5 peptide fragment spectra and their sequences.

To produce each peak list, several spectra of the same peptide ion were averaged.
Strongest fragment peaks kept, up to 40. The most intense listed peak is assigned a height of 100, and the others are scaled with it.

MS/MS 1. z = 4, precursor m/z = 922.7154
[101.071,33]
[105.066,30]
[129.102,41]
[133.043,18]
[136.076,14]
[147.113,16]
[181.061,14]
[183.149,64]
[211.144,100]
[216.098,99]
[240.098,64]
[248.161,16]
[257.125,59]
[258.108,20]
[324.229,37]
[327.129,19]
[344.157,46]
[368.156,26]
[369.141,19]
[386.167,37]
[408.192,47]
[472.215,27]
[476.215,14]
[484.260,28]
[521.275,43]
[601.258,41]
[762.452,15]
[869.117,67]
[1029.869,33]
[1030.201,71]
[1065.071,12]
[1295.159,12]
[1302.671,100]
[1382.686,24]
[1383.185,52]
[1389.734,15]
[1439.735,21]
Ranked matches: {"SQQQEPLLC(cam)PSYQSYFKTIEELQQKILC(cam)TK": 0.90}
Peak annotations:
m/z 101.071: immonium Q
m/z 129.102: y1-H2O
m/z 133.043: immonium C(cam)
m/z 136.076: immonium Y
m/z 147.113: y1
m/z 183.149: internal PL-CO
m/z 211.144: internal PL
m/z 216.098: b2
m/z 240.098: internal QE-H2O
m/z 248.161: y2
m/z 257.125: internal QQ
m/z 258.108: internal QE
m/z 324.229: internal PLL
m/z 327.129: b3-NH3
m/z 344.157: b3
m/z 368.156: internal QQE-H2O
m/z 386.167: internal QQE
m/z 408.192: y3
m/z 472.215: b4
m/z 476.215: internal PSYQ
m/z 484.260: internal PLLC(cam)
m/z 521.275: y4
m/z 601.258: b5
m/z 762.452: y6
m/z 1029.869: y25+++
m/z 1030.201: y25+++ iso1
m/z 1065.071: y17++
m/z 1302.671: y21++
m/z 1382.686: y22++
m/z 1383.185: y22++ iso1
m/z 1389.734: y11

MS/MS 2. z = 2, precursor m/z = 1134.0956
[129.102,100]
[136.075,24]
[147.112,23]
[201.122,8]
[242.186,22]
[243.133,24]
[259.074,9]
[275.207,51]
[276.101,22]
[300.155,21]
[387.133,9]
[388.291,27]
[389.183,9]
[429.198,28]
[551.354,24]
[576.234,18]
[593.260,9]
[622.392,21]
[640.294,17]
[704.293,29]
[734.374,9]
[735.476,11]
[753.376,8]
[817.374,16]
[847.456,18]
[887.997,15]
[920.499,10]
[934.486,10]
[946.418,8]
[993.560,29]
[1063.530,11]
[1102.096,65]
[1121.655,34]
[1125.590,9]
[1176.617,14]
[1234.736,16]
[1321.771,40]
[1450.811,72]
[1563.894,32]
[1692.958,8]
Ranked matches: {"ADLEM(ox)QIESLKEELAYLKK": 0.99}
Peak annotations:
m/z 129.102: y1-H2O
m/z 136.075: immonium Y
m/z 147.112: y1
m/z 201.122: internal SL
m/z 242.186: internal LK
m/z 243.133: internal LE
m/z 275.207: y2
m/z 276.101: internal M(ox)Q
m/z 300.155: b3
m/z 388.291: y3
m/z 389.183: internal M(ox)QI
m/z 429.198: b4
m/z 551.354: y4
m/z 576.234: b5
m/z 622.392: y5
m/z 640.294: b6-CH4SO
m/z 704.293: b6
m/z 735.476: y6
m/z 753.376: b7-CH4SO
m/z 817.374: b7
m/z 946.418: b8
m/z 993.560: y8
m/z 1102.096: precursor-CH4SO++
m/z 1121.655: y9
m/z 1125.590: precursor-NH3++
m/z 1234.736: y10
m/z 1321.771: y11
m/z 1450.811: y12
m/z 1563.894: y13

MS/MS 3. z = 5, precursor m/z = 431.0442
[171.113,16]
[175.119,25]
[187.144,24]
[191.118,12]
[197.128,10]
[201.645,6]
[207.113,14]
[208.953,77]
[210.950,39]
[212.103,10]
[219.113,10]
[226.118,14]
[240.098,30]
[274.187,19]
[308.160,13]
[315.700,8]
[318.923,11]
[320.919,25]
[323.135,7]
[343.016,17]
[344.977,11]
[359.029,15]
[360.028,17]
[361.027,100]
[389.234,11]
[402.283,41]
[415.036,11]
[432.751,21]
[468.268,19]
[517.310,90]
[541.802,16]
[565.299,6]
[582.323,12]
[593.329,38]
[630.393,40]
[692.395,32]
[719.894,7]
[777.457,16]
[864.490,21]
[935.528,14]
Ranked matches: {"EQIKTLNNKFASFIDKVR": 0.99}
Peak annotations:
m/z 175.119: y1
m/z 191.118: internal FA-CO
m/z 201.645: y3++
m/z 219.113: internal FA
m/z 240.098: b2-H2O
m/z 274.187: y2
m/z 315.700: y5++
m/z 389.234: y6++
m/z 402.283: y3
m/z 432.751: y7++
m/z 468.268: y8++
m/z 517.310: y4
m/z 541.802: y9++
m/z 582.323: b5-H2O
m/z 630.393: y5
m/z 719.894: y12++
m/z 777.457: y6
m/z 864.490: y7
m/z 935.528: y8

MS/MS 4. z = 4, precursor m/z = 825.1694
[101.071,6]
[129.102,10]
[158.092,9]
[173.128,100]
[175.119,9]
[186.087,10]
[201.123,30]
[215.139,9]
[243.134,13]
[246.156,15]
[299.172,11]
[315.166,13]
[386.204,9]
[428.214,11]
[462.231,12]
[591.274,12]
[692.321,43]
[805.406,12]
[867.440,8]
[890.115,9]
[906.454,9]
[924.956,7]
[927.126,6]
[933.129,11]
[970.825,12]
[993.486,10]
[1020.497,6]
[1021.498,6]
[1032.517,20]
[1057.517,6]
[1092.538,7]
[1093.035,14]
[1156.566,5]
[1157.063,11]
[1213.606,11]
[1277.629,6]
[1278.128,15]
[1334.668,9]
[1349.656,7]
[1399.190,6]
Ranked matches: {"TVNTLEIELQAQHSLRDSLENTLTESEAR": 0.90}
Peak annotations:
m/z 101.071: immonium Q
m/z 158.092: y1-NH3
m/z 173.128: a2
m/z 175.119: y1
m/z 201.123: b2
m/z 215.139: internal TL
m/z 243.134: internal LE
m/z 246.156: y2
m/z 315.166: b3
m/z 462.231: y4
m/z 591.274: y5
m/z 692.321: y6
m/z 805.406: y7
m/z 867.440: y15++
m/z 906.454: y8
m/z 1020.497: y9
m/z 1021.498: y9 iso1
m/z 1349.656: y12

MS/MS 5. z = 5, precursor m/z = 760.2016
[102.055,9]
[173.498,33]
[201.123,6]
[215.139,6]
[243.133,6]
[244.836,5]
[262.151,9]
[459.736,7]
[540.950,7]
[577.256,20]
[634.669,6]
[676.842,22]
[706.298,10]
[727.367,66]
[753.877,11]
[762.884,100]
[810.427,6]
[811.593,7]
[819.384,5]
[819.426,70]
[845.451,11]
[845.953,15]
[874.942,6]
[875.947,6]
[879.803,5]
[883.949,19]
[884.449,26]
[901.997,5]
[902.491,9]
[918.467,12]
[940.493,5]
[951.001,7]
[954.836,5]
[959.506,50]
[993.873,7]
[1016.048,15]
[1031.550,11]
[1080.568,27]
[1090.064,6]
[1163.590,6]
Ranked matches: {"LLRDYQELMNTKLALDLEIATYRTLLEGEESR": 0.90}
Peak annotations:
m/z 102.055: immonium E
m/z 215.139: internal TL
m/z 243.133: internal EL
m/z 262.151: y2
m/z 459.736: b7++
m/z 577.256: y5
m/z 676.842: y11++
m/z 706.298: y6
m/z 727.367: y12++
m/z 753.877: y13-H2O++
m/z 762.884: y13++
m/z 810.427: y14-H2O++
m/z 819.384: y7
m/z 819.426: y14++
m/z 845.451: b14++
m/z 845.953: b14++ iso1
m/z 874.942: y15-H2O++
m/z 883.949: y15++
m/z 884.449: y15++ iso1
m/z 901.997: b15++
m/z 902.491: b15++ iso1
m/z 918.467: b7
m/z 940.493: y16++
m/z 951.001: b16-NH3++
m/z 959.506: b16++
m/z 1016.048: b17++
m/z 1031.550: b8
m/z 1080.568: b18++
m/z 1090.064: y19++

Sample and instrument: Derived from Homo sapiens. Acquired with HCD fragmentation.